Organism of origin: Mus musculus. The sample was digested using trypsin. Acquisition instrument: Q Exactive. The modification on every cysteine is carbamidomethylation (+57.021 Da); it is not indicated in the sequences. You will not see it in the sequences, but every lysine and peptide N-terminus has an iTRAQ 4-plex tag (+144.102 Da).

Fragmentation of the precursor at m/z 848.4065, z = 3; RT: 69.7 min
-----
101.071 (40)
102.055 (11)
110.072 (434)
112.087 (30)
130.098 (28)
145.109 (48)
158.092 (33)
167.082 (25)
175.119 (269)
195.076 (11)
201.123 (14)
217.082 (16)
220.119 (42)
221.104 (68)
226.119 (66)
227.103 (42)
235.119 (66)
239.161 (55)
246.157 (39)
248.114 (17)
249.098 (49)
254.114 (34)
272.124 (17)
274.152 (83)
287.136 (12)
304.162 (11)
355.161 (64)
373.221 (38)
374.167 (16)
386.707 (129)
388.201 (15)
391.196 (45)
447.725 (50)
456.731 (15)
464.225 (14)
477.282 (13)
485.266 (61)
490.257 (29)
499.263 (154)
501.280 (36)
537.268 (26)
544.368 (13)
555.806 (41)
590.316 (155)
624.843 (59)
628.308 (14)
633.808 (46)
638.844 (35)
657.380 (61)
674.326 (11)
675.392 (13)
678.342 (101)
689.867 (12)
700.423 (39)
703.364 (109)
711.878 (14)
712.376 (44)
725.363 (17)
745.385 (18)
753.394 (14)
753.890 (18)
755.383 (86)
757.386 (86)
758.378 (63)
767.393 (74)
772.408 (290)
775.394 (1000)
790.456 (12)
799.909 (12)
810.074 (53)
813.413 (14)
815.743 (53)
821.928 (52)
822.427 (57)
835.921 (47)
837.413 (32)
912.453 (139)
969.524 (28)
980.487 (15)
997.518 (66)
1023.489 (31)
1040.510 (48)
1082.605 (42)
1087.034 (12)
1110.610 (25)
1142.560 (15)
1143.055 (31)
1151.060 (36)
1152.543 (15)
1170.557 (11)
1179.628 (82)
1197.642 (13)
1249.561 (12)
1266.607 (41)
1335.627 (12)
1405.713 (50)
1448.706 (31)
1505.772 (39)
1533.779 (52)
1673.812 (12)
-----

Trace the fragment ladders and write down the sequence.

The precursor, m/z 848.4065 with charge state 3+, has neutral mass 2542.198 Da.

y fragments, read from the C-terminus, starting with one water and one proton (19.018):
y1 175.119: +156.101 = R
y2 304.162: +129.043 = E
y3 391.196: +87.034 = S
y 678.342: +287.146 = a gap that could be M + R, or T + W
y 775.394: +97.052 = P
y 912.453: +137.059 = H
y 1040.510: +128.057 = Q
y 1266.607: +226.097 = a gap that could be E + P
How far from the last y ion to MH+? 1276.60 = an open gap

b series | from N-terminus | start H+ (1.007):
b1 274.152: +273.145 = E with the terminal +144.10
b2 373.221: +99.069 = V
b3 501.280: +128.059 = Q
b4 657.380: +156.100 = R
b5 772.408: +115.028 = D
b7 997.518: +225.110 = a gap that could be P + Q
b8 1110.610: +113.092 = L/I

The complement of y 1266.607 lies 167.00 from b 1110.610: S(+79.97)

Putting the steps together: EVQRD<gap 225.110>LS[+79.9663]<gap 226.097>QHP<gap 287.146>SER. This is not a full sequence. L stands for leucine or isoleucine, which have the same mass.

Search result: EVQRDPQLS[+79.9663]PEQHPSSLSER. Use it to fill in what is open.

PQ weighs 225.111, for the gap of 225.110.
PE weighs 226.095, for the gap of 226.097.
SSL weighs 287.148, for the gap of 287.146.
Total: 2542.193 Da calculated, 2542.198 Da from the precursor.

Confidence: very high, 99%
Annotated peaks: 175.119 (y1); 304.162 (y2); 391.196 (y3); 678.342 (y6); 775.394 (y7); 388.201 (y7^2); 912.453 (y8); 456.731 (y8^2); 1040.510 (y9); 1266.607 (y11); 633.808 (y11^2); 274.152 (b1); 373.221 (b2); 501.280 (b3); 657.380 (b4); 772.408 (b5); 386.707 (b5^2); 997.518 (b7); 499.263 (b7^2); 1110.610 (b8); 555.806 (b8^2); 158.092 (y1-NH3); 287.136 (y2-NH3); 374.167 (y3-NH3); 757.386 (y7-H2O); 447.725 (y8-H2O^2); 1023.489 (y9-NH3); 1335.627 (y12-H3PO4); 1448.706 (y13-H3PO4); 1673.812 (y15-H3PO4); 837.413 (y15-H3PO4^2); 755.383 (b5-NH3); 980.487 (b7-NH3); 490.257 (b7-H2O^2); 1179.628 (b9-H3PO4); 590.316 (b9-H3PO4^2); 638.844 (b10-H3PO4^2); 1405.713 (b11-H3PO4); 703.364 (b11-H3PO4^2); 1533.779 (b12-H3PO4); 767.393 (b12-H3PO4^2); 835.921 (b13-H3PO4^2); 246.157 (a1); 969.524 (a7); 1082.605 (a8); 815.743 (precursor-H3PO4^3); 201.123 (internal-SL); 217.082 (internal-SE); 226.119 (internal-PQ); 227.103 (internal-PE); 235.119 (internal-HP); 254.114 (internal-PSS-H2O); 272.124 (internal-PSS); 355.161 (internal-PEQ); 101.071 (Imm-Q); 102.055 (Imm-E); 110.072 (Imm-H); 112.087 (Imm-R-NH3); 145.109 (cleaved tag)